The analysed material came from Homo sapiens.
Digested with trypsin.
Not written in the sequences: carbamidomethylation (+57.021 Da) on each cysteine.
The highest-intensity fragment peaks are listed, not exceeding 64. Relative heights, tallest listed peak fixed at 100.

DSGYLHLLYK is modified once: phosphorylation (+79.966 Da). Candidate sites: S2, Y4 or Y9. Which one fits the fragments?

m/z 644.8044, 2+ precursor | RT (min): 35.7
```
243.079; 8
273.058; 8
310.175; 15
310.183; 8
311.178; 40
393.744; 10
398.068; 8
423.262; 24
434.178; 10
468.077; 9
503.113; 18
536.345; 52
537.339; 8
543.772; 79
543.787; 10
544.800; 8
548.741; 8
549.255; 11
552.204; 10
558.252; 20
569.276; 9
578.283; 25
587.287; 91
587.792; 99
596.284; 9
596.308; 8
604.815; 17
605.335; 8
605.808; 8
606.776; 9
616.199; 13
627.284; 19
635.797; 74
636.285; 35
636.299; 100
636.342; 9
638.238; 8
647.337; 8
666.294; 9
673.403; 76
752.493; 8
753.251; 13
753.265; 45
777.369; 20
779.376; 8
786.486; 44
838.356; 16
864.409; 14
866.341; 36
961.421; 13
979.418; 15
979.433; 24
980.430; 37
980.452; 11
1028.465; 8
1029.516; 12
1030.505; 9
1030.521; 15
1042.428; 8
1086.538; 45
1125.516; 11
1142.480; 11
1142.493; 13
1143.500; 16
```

What is seen for y8^2 at 543.772, y7 at 1029.516 and y8 at 1086.538 fits Y4 and does not fit S2. Y4 fits y4 at 536.345, y5 at 673.403 and b6 at 753.265; the alternative, Y9, fails to. It sits on Y4: DSGY[+79.9663]LHLLYK.

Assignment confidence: very high
Ion assignments:
| m/z | ion |
|---|---|
| 310.18 | y2 +YK |
| 423.26 | y3 +L |
| 536.35 | y4 +L |
| 673.40 | y5 +H |
| 786.49 | y6 +L |
| 393.74 | y6^2 |
| 1029.52 | y7 +Y[+79.9663] |
| 1086.54 | y8 +G |
| 543.77 | y8^2 |
| 587.29 | y9^2 +S |
| 503.11 | b4 |
| 616.20 | b5 +L |
| 753.27 | b6 +H |
| 866.34 | b7 +L |
| 979.43 | b8 +L |
| 1142.49 | b9 +Y |
| 578.28 | y9-H2O^2 |
| 961.42 | b8-H2O |
| 635.80 | prec-H2O^2 |
| 636.29 | prec-NH3^2 |
| 587.79 | y9^2+i |
| 636.30 | prec-H2O^2+i |
| 1030.52 | y7+i |
| 1143.50 | b9+i |